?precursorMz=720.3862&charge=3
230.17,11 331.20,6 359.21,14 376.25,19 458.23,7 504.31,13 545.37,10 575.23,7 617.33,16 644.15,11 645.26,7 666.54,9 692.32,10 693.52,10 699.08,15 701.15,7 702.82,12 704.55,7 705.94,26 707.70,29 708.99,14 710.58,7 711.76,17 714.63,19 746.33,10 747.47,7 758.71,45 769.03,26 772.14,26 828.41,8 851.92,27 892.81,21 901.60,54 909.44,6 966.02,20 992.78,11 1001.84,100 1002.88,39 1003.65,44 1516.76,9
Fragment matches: none made
Top hit: no peptide assigned
Measured neutral mass: 2158.137 Da

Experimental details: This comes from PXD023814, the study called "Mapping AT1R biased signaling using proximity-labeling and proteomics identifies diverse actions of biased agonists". The sample material stems from Homo sapiens. Digest: trypsin. Fragmentation method: CID. Fragment m/z values are accurate only to about 0.5.